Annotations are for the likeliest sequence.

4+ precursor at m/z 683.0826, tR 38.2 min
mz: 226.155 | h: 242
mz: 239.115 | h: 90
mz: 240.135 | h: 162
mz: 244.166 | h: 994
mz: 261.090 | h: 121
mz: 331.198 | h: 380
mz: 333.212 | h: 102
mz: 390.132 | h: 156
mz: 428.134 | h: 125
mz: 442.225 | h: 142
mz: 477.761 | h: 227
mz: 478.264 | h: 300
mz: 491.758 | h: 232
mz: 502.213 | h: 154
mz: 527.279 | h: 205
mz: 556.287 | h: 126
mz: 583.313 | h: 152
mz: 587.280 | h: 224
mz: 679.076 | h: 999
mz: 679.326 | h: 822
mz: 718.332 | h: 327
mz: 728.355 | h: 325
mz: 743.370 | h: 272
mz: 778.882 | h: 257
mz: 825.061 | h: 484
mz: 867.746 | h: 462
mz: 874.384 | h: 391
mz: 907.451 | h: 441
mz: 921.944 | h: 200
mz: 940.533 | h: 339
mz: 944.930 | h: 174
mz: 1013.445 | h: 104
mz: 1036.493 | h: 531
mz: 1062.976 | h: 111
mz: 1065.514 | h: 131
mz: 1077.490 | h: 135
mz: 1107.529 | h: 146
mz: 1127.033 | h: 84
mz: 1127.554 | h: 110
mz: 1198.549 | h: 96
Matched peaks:
  244.166 y2
  331.198 y3
  478.264 y4
  907.451 y8
  1036.493 y9
  587.280 y10(2+)
  743.370 y20(3+)
  867.746 y23(3+)
  502.213 b4
  728.355 b13(2+)
  778.882 b14(2+)
  718.332 b19(3+)
  226.155 y2-H2O
  240.135 b2-H2O
  239.115 internal TH
Plausible peptides:
  KEEDVGVERGNLETHEDSQVFSPK (prob. 90%)
Modifications: none; Chemical formula: C115H181N33O44; Precursor mass error: +2.7 ppm; Matched intensity: 47%; Backbone bonds with an ion: 10 of 23; Protein: Zinc finger CCCH domain-containing protein 13 (Zc3h13, E9Q784); Location: 1048-1071; Protein's organism: Mus musculus; Observed mass: 2728.301 Da; Order taken from the database: E2-D4, V5-E13, D17-Q19, P23-K24

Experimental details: Organism(s): Mus musculus. Sample conditions: material: nuclear extract; extract: GFP-trap immunoprecipitate. Protein cleavage by trypsin. The mass spectrometer used was Q Exactive HF-X, with HCD as the fragmentation method.